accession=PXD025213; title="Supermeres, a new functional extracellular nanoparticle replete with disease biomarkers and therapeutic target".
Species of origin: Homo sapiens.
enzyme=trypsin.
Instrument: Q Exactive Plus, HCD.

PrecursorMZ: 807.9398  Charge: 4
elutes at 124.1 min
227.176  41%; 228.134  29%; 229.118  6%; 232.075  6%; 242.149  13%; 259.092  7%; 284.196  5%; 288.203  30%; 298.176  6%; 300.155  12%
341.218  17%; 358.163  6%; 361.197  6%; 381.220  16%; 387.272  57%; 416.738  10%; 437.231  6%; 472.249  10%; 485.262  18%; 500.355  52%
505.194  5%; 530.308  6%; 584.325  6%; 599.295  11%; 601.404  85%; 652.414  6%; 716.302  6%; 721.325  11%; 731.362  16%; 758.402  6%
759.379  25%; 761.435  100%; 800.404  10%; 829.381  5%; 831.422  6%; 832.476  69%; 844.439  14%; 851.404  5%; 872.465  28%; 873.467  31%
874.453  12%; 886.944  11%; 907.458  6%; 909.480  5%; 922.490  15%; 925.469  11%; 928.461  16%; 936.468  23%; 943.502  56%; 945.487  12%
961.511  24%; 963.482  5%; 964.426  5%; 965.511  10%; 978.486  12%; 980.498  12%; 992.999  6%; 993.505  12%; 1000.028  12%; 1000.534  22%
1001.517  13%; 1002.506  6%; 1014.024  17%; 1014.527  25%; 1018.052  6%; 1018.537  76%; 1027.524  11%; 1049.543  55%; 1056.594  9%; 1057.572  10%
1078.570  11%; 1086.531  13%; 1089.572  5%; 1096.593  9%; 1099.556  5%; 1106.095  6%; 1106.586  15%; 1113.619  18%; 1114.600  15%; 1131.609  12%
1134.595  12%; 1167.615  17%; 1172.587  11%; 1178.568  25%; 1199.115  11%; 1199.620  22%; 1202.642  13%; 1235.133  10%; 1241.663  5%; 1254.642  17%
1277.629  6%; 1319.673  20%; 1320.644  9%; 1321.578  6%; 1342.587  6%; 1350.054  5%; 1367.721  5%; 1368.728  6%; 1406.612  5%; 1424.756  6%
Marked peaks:
288.203: y2 +LR
387.272: y3 +V
500.355: y4 +I
601.404: y5 +T
761.435: y6 +C[Carbamidomethyl]
381.220: y6^2
832.476: y7 +A
416.738: y7^2
961.511: y8 +E
1018.537: y9 +G
1131.609: y10 +L
1202.642: y11 +A
1001.517: y27^3
227.176: b2 +LI
485.262: b4 +EE
584.325: b5 +V
731.362: b6 +M[Oxidation]
844.439: b7 +I
1014.024: b18^2
1049.543: b19^2 +A
1106.095: b20^2 +L
1134.595: b21^2 +G
1199.115: b22^2 +E
943.502: y8-H2O
472.249: y8-H2O^2
1000.534: y9-H2O
1113.619: y10-H2O
1114.600: y10-NH3
1368.728: b12-H2O
228.134: internal-GVA
229.118: internal-EV
232.075: internal-AC[Carbamidomethyl]
242.149: internal-ALG
259.092: internal-EE
284.196: internal-VAL
300.155: internal-IGE
341.218: internal-GVAL
358.163: internal-EEV
505.194: internal-EEVM[Oxidation]
1014.527: b18^2 iso1
1199.620: b22^2 iso1
Candidate peptides:
  LIEEVM[Oxidation]IGEDKLIHFSGVALGEAC[Carbamidomethyl]TIVLR (prob. 0.90)
Molecular formula: C143H238N36O44S2 | Mass error: +11.4 ppm | Intensity explained: 63% | Backbone bonds with an ion: 15 of 28 | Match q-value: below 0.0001